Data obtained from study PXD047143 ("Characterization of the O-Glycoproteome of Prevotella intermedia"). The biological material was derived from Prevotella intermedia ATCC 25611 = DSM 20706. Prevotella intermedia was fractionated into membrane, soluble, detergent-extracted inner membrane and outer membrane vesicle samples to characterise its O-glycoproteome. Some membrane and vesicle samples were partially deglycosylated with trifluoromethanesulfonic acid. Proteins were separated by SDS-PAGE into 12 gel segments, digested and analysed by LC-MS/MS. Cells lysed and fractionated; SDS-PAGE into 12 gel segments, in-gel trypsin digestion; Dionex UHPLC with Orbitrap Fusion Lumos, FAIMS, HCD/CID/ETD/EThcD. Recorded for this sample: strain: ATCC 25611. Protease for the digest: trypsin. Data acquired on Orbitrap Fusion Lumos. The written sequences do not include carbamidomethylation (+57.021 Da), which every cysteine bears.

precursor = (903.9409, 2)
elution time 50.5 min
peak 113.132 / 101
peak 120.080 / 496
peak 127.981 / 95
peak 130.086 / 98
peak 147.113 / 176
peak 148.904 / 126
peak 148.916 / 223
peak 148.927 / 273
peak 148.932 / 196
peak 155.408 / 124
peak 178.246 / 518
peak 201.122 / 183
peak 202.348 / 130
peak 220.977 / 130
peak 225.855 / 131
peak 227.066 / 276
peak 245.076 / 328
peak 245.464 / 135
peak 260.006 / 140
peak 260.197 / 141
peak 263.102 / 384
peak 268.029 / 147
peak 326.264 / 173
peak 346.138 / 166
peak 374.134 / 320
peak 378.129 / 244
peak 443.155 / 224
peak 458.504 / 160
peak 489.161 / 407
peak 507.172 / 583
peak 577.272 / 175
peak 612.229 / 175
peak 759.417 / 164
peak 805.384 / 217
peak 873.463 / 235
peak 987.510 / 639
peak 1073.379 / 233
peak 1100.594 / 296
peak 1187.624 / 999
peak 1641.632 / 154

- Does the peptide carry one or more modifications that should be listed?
  No, there is none to report.

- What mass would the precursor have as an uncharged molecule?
  Evaluating 2 × (m/z − 1.00728) gives 1805.867 Da.

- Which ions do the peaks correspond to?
  - 120.080: imm F
- 130.086: y1-NH3
- 147.113: y1
- 201.122: int(IS)
- 227.066: b2-H2O
- 245.076: b2
- 260.197: y2
- 263.102: int(DF)
- 374.134: b3-H2O
- 378.129: int(DFD)
- 489.161: b4-H2O
- 507.172: b4
- 759.417: y7
- 873.463: y8
- 987.510: y9
- 1100.594: y10
- 1187.624: y11

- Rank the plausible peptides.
  EDFDISINNDGDLVIK (confidence 99%)